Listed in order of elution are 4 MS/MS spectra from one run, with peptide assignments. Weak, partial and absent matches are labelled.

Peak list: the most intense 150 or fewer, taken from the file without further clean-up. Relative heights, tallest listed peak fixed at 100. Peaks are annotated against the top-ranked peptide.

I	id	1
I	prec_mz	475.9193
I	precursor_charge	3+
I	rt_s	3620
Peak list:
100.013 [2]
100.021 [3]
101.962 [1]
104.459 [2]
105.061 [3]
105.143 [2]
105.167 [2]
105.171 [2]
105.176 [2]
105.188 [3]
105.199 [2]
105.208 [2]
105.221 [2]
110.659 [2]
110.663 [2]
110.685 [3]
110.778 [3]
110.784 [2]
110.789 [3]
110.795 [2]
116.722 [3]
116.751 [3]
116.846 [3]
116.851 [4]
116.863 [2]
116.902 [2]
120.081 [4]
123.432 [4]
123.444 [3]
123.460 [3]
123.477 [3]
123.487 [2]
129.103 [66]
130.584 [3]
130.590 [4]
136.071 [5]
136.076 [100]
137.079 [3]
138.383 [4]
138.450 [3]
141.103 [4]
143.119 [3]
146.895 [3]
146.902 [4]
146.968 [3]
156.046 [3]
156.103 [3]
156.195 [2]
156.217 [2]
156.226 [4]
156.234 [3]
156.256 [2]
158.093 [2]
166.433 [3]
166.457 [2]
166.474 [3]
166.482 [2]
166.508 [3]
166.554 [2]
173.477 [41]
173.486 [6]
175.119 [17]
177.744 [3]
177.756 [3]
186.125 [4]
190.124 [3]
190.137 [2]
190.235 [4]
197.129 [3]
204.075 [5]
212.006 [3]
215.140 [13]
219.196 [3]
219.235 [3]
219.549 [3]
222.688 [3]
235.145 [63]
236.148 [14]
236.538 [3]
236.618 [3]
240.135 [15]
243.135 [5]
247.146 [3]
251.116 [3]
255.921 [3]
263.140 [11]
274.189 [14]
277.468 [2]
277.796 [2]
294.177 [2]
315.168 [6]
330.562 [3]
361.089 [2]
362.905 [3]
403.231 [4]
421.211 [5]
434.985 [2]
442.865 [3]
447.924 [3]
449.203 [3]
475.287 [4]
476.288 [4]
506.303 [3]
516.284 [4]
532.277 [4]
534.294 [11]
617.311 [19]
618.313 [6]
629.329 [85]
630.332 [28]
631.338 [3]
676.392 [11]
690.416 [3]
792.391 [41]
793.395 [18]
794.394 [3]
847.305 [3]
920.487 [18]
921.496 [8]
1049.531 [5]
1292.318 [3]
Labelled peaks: 175.119 y1 +R, 274.189 y2 +V, 403.231 y3 +E, 532.277 y4 +E, 629.329 y5 +P, 315.168 y5++, 792.391 y6 +Y, 920.487 y7 +K, 1049.531 y8 +E, 263.140 b2 +YV, 158.093 y1-NH3, 617.311 b10-NH3++, 235.145 a2, 215.140 internal-LE-CO, 243.135 internal-LE, 421.211 internal-EKY, 534.294 internal-LEKY, 136.076 imm(Y), 137.079 imm(Y) iso1, 236.148 a2 iso1, 630.332 y5 iso1, 631.338 y5 iso2, 793.395 y6 iso1, 794.394 y6 iso2, 921.496 y7 iso1
Proposed peptide: YVLEKYPEEVR via the M+1 peak
Confidence: secure

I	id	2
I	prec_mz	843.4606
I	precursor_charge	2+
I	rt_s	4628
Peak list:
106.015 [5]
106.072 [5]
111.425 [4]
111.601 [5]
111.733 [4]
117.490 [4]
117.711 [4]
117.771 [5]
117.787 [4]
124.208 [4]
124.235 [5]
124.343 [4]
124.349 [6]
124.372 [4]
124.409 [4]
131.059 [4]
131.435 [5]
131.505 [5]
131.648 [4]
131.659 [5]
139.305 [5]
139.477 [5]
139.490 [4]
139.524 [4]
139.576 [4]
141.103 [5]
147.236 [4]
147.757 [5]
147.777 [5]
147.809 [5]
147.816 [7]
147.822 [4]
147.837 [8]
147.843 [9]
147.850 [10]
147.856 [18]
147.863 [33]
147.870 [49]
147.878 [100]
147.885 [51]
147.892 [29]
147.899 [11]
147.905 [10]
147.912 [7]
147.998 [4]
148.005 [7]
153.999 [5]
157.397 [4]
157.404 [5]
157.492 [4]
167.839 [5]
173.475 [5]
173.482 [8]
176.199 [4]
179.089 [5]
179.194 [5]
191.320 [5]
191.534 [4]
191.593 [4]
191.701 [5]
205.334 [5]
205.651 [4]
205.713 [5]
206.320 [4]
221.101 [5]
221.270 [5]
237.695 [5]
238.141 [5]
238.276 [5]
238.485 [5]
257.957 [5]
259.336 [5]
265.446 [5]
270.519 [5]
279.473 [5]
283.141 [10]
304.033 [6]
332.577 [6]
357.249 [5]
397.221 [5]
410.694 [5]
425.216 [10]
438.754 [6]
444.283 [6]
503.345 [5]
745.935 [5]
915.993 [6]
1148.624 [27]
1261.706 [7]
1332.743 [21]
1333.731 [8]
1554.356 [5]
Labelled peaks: 357.249 y3 +PIK, 444.283 y4 +S, 1148.624 y10, 1261.706 y11 +I, 1332.743 y12 +A, 283.141 b3 +PAN, 425.216 b5 +AA, 141.103 a2, 397.221 a5
Proposed peptide: PANAAIIDEAYISPIK
Confidence: uncertain

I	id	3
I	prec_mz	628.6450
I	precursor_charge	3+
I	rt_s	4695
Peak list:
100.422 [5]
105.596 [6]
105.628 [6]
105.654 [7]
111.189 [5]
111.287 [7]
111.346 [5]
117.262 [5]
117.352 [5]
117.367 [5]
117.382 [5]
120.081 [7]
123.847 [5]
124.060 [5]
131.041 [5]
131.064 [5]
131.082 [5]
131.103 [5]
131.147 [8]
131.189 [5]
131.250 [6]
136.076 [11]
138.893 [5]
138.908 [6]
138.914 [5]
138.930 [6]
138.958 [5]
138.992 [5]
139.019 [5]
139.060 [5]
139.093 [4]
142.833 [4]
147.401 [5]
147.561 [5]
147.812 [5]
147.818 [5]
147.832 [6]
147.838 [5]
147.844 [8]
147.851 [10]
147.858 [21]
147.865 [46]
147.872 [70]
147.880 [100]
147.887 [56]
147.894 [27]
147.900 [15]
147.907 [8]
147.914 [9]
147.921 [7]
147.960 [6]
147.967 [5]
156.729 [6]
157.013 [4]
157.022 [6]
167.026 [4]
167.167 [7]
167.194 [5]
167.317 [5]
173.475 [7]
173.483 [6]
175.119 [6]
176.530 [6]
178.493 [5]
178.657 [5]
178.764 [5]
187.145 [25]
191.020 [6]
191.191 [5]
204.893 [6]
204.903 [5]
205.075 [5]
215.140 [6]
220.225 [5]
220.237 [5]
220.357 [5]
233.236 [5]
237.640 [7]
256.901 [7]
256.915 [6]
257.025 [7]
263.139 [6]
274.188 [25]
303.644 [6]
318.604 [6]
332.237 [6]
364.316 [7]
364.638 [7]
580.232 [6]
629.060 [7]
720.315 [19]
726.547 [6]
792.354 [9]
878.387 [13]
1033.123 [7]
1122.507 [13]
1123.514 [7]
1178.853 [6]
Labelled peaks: 175.119 y1 +R, 274.188 y2 +V, 720.315 y6, 878.387 y8 +SA, 1122.507 y10 +PF, 215.140 b2 +TL, 187.145 a2, 120.081 imm(F), 136.076 imm(Y), 1123.514 y10 iso1
Proposed peptide: TLYVGNLPFSASEDDVR via the M+1 peak
Confidence: favoured

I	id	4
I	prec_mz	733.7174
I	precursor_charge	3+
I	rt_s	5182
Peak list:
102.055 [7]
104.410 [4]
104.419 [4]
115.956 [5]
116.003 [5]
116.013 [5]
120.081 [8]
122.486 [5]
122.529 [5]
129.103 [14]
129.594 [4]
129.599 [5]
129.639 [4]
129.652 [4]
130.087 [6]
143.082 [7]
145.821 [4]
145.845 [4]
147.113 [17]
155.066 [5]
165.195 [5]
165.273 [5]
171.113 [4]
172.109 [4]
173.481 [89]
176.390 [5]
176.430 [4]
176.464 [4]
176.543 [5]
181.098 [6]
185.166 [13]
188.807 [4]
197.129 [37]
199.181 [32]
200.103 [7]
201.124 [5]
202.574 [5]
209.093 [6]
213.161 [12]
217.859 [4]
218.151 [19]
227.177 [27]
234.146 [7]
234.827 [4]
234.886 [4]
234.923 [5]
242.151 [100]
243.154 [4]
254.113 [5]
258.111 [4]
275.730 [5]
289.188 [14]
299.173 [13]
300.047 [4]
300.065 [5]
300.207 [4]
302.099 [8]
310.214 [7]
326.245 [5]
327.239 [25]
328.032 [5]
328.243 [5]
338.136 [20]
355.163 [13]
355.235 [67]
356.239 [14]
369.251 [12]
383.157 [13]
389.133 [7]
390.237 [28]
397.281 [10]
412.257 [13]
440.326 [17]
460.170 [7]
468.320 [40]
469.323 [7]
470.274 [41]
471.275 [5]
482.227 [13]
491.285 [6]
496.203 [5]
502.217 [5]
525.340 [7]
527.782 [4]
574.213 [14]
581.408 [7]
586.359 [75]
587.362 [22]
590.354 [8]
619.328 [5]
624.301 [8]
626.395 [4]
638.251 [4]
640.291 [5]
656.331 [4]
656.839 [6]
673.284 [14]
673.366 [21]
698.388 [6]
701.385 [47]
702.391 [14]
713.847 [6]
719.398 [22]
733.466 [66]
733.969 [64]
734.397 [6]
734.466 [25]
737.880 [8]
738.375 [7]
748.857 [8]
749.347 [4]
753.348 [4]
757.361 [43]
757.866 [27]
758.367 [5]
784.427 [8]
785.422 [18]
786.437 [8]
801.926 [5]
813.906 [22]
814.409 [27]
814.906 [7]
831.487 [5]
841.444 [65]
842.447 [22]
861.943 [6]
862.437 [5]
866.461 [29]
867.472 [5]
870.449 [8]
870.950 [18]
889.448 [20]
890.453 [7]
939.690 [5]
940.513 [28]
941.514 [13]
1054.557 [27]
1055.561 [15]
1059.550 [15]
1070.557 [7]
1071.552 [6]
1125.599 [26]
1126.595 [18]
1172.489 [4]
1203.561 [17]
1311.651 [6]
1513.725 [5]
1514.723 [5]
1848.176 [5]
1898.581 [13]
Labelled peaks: 147.113 y1 +K, 218.151 y2 +A, 289.188 y3 +A, 390.237 y4 +T, 586.359 y6 +PV, 701.385 y7 +D, 889.448 y9 +GM, 143.082 b2 +AA, 242.151 b3 +V, 355.235 b4 +I, 468.320 b5 +L, 581.408 b6 +I, 129.103 y1-H2O, 130.087 y1-NH3, 201.124 y2-NH3, 814.409 y8-H2O, 757.361 y15-H2O++, 327.239 a4, 440.326 a5, 326.245 internal-VIL, 397.281 internal-AVIL, 243.154 b3 iso1, 328.243 a4 iso1, 356.239 b4 iso1, 469.323 b5 iso1, 587.362 y6 iso1, 702.391 y7 iso1, 757.866 y15-H2O++ iso1, 758.367 y15-H2O++ iso2, 890.453 y9 iso1
Proposed peptide: AAVILISDGE[+57.0215]ANVGMDPVTAAK
Confidence: outside chance
Close rivals: AAVILISD[+57.0215]GEANVGMDPVTAAK (outside chance)
Too few site-determining ions to place the modification firmly.

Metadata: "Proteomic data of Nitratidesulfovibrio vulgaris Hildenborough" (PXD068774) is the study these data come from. Species of origin: Nitratidesulfovibrio vulgaris str. Hildenborough. Experimental condition: strain: Hildenborough DSM 644; material: whole cell pellet; treatment: no sulfamethoxazole; dose: 0 µM; medium: hydrogen, acetate, sulfate; time: day 31, late stationary phase; extract: tryptic digest of crude extract. Digestion protease: trypsin. Setup: Orbitrap Fusion, HCD.